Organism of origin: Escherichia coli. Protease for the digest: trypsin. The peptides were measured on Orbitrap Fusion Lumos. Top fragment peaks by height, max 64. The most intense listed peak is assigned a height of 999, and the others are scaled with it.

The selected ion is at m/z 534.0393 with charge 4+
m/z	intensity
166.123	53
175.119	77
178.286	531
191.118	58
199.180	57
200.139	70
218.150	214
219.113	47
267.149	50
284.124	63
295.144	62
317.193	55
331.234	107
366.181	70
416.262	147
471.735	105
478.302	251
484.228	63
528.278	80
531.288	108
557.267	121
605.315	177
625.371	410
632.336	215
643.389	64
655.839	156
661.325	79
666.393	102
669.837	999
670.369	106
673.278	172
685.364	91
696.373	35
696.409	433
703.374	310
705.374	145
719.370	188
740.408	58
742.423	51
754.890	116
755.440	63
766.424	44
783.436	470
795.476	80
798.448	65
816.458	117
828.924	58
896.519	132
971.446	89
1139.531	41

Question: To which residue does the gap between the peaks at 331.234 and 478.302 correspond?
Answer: The match is phenylalanine (F): gap 147.068, residue mass 147.068.

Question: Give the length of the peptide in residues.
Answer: Length: 19 residues.

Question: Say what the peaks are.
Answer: {"y2": 218.150, "y3": 331.234, "y3(2+)": 166.123, "y4": 478.302, "y5": 625.371, "y6": 696.409, "y7": 795.476, "b2": 200.139, "b6": 673.278, "b8(2+)": 471.735, "b9(2+)": 528.278, "b11(2+)": 605.315, "b12(2+)": 669.837, "b13(2+)": 719.370, "b14(2+)": 754.890, "y10-17(2+)": 531.288, "b12-17(2+)": 661.325, "internal AF-28": 191.118, "internal AF": 219.113, "internal FF-28": 267.149, "internal PGE": 284.124, "internal FF": 295.144, "internal AFF": 366.181}

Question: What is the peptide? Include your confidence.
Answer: KADENDIRLPGEVAFFIAK
Probability correct: 99%
Other possibilities: none found

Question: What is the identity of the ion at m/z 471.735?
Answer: Peak m/z 471.735 -> b8(2+): the first 8 residues (KADENDIR), charge 2+.

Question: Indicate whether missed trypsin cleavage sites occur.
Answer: Yes, 2; the enzyme did not cut after K1 and R8.

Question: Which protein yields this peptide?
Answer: Chromosomal replication initiator protein DnaA (dnaA, Q8XBZ3), residues 309 to 327.